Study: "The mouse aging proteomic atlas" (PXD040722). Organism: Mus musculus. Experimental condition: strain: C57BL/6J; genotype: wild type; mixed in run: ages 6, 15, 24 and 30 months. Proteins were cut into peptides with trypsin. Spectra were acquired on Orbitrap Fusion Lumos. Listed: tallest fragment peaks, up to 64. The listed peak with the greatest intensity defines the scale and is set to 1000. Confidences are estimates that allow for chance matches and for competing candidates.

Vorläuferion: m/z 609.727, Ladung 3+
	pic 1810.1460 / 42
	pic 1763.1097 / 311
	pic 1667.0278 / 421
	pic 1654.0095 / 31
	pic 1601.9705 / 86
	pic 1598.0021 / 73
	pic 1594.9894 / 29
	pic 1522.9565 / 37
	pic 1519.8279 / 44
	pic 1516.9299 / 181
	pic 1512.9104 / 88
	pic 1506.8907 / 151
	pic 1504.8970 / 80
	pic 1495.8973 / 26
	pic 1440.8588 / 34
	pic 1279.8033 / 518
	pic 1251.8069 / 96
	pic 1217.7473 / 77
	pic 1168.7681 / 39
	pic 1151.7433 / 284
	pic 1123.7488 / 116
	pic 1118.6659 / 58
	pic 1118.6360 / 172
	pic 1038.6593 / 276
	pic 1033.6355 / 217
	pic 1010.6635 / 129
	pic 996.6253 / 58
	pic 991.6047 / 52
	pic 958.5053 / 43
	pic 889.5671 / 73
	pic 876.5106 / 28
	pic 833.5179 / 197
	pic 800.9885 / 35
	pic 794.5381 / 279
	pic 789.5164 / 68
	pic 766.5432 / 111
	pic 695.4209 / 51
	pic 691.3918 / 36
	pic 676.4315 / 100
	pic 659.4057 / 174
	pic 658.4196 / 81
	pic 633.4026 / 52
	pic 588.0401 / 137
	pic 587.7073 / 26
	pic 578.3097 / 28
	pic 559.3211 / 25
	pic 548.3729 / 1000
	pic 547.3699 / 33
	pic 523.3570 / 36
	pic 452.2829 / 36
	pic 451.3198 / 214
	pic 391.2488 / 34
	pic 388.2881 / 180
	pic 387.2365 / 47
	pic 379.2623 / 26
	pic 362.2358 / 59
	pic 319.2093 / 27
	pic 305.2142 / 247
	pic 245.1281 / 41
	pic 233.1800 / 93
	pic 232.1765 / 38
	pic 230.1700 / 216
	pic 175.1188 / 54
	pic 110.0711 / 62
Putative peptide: (tmtpro)-GK(tmtpro)PFIQPK(tmtpro)
Estimated confidence: 99%
PTMs: a TMTpro tag on the N-terminus, a TMTpro tag on K2 and a TMTpro tag on K8
Chemical formula: C68[13C]21H146N14[15N]6O19
Monoisotopic mass: 1826.1600 Da
Backbone bonds with an ion: 6 of 7
Measured neutral mass: 1826.159 Da
Order taken from the database: P3-F4
Identified fragments: y2 548.3729, b6 1279.8033, b5 1151.7433, b2 794.5381, b4 1038.6593, whole tag 305.2142, y6 1033.6355, y1 451.3198, y3-NH3 659.4057, a4 1010.6635, a5 1123.7488, a2 766.5432, y3 676.4315, a6 1251.8069, y3-H2O 658.4196, y4 789.5164, b1 362.2358, int(PF) 245.1281